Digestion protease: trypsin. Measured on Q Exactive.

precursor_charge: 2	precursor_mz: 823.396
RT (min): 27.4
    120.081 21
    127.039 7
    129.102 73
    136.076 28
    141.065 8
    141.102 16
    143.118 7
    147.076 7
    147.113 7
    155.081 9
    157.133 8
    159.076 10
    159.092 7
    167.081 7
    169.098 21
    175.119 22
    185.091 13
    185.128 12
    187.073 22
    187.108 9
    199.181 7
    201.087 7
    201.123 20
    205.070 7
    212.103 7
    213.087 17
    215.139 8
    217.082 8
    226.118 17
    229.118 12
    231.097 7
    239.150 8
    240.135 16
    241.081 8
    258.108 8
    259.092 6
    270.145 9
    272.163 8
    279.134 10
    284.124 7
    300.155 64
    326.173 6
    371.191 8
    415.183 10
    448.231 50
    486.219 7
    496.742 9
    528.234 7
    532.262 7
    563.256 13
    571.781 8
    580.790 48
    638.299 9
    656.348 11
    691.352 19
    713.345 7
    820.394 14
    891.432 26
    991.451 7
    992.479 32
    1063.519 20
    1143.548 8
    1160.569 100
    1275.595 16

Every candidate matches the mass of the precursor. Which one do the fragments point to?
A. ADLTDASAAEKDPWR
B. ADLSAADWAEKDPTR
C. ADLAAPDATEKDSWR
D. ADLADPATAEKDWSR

Result: D, ADLADPATAEKDWSR.

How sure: confident, 99%
Explained peaks: 141.102 is internal PA-CO, 157.133 is internal LA-CO, 159.076 is a2, 159.092 is Imm-W, 169.098 is internal PA, 175.119 is y1, 185.091 is internal DP-CO, 185.128 is internal LA, 187.073 is b2, 201.087 is internal AE, 201.123 is internal DL-CO, 213.087 is internal DP, 229.118 is internal DL, 270.145 is internal PAT, 272.163 is a3, 284.124 is internal ADP, 300.155 is b3, 371.191 is b4, 415.183 is internal DLAD, 448.231 is y3, 486.219 is b5, 496.742 is y8^2, 532.262 is y9^2, 563.256 is y4, 571.781 is y10-H2O^2, 580.790 is y10^2, 638.299 is y11^2, 691.352 is y5, 820.394 is y6, 891.432 is y7, 992.479 is y8, 1063.519 is y9, 1143.548 is y10-NH3, 1160.569 is y10, 1275.595 is y11